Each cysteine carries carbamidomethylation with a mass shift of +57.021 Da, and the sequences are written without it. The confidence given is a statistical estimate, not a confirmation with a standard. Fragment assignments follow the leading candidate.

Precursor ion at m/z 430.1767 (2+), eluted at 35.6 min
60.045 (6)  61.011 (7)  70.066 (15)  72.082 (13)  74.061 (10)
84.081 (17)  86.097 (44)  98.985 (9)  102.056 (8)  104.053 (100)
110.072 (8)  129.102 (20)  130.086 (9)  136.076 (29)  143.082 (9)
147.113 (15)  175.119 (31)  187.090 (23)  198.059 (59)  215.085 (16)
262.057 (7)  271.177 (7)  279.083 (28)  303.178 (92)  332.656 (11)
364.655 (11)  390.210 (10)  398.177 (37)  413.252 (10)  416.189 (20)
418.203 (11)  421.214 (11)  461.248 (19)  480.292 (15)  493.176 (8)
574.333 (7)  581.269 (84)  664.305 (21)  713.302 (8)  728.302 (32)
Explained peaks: 104.053 = Imm-M; 136.076 = Imm-Y; 175.119 = y1+; 215.085 = b2-CH4SO+; 279.083 = b2+; 303.178 = y2+; 332.656 = y5-CH4SO++; 364.655 = y5++; 398.177 = precursor-CH4SO++; 418.203 = y3+; 493.176 = b4-CH4SO+; 581.269 = y4+; 664.305 = y5-CH4SO+; 728.302 = y5+
Assignment: MM(+15.99)YDQR
Assignment confidence: 99%
Close rivals: nothing close
Modifications: oxidation on M2; Chemical formula: C34H54N10O12S2; Calculated monoisotopic mass: 858.3364 Da; Matched intensity: 57%; Bonds covered: 5 of 5; Protein match: Nuclear migration protein nudC (NUDC, Q9Y266); Residues: 290-295; Protein's organism: Homo sapiens; Precursor neutral mass: 858.339 Da

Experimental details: The sample under study is from Homo sapiens. The sample: material: glioblastoma cell line cells. Precursors were fragmented using HCD.